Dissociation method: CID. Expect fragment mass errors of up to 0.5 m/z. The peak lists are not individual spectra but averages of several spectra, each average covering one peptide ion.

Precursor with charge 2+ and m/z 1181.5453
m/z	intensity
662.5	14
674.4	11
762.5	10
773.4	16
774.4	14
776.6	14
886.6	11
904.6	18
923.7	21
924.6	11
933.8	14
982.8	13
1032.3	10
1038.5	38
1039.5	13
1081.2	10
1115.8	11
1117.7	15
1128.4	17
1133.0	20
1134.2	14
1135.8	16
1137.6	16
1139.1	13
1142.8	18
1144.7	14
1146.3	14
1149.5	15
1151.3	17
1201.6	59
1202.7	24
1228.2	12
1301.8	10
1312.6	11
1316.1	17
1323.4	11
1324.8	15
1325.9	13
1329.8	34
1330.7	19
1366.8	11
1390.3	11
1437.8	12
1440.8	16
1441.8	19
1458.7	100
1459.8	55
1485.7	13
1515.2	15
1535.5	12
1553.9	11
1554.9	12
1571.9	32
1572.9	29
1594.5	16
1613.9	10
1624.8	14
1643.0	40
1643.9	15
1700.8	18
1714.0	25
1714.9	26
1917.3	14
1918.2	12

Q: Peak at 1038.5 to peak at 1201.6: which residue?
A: Taking the difference yields 163.1, in agreement with tyrosine (Y), residue mass 163.1.

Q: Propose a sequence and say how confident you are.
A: TVDDFAAAIEQYDFNSEIGTR
ID confidence: 99%

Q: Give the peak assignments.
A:
- y6, 662.5
- b8-H2O, 773.4
- y7, 776.6
- b9-H2O, 886.6
- b9, 904.6
- y8, 923.7
- y8+i, 924.6
- y9, 1038.5
- y9+i, 1039.5
- b11-NH3, 1144.7
- y10, 1201.6
- y10+i, 1202.7
- y11-NH3, 1312.6
- b12, 1324.8
- b12+i, 1325.9
- y11, 1329.8
- y11+i, 1330.7
- y12-H2O, 1440.8
- y12-NH3, 1441.8
- y12, 1458.7
- y12+i, 1459.8
- y13-H2O, 1553.9
- y13-NH3, 1554.9
- y13, 1571.9
- y13+i, 1572.9
- y14-H2O, 1624.8
- y14, 1643.0
- y14+i, 1643.9
- b15, 1700.8
- y15, 1714.0
- y15+i, 1714.9

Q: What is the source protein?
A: Small ribosomal subunit protein bS1c (RPS1, Q93VC7), residues 81 to 101.